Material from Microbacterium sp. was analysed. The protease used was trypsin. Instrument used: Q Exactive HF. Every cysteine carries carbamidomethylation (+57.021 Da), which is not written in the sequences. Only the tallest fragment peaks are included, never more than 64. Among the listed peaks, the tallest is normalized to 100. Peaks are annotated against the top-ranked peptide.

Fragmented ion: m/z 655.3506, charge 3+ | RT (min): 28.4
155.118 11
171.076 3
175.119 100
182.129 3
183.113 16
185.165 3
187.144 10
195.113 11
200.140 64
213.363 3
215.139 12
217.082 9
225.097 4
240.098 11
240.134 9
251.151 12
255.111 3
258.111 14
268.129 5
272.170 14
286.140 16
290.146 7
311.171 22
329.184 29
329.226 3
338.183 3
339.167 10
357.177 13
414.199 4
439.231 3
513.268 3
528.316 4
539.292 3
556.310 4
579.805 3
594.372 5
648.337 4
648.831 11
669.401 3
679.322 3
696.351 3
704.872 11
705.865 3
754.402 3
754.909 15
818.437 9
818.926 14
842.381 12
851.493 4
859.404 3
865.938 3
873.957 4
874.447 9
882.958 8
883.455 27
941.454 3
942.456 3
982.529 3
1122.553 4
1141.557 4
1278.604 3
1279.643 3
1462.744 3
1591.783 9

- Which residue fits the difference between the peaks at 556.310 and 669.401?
  That is a gap of 113.091, so it matches leucine or isoleucine (L/I) (residue mass 113.084).

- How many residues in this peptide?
  Length: 16 residues.

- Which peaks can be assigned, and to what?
  * 175.119 = y1
* 290.146 = y2
* 696.351 = y5
* 859.404 = y6
* 579.805 = y9++
* 648.337 = y10++
* 704.872 = y11++
* 754.402 = y12++
* 818.437 = y13++
* 882.958 = y14++
* 200.140 = b2
* 329.184 = b3
* 556.310 = b5
* 669.401 = b6
* 679.322 = y5-NH3
* 842.381 = y6-NH3
* 941.454 = y7-NH3
* 1141.557 = y9-NH3
* 873.957 = y14-H2O++
* 874.447 = y14-NH3++
* 182.129 = b2-H2O
* 183.113 = b2-NH3
* 311.171 = b3-H2O
* 439.231 = b4-H2O
* 539.292 = b5-NH3
* 528.316 = a5
* 982.529 = precursor++
* 225.097 = int HS
* 240.098 = int EQ-H2O
* 251.151 = int IH
* 258.111 = int EQ
* 338.183 = int IHS
* 339.167 = int EQV-H2O
* 357.177 = int EQV
* 942.456 = y7-NH3 isotope

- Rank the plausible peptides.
  - AKEQVIHSLVYSYRDR, 0.99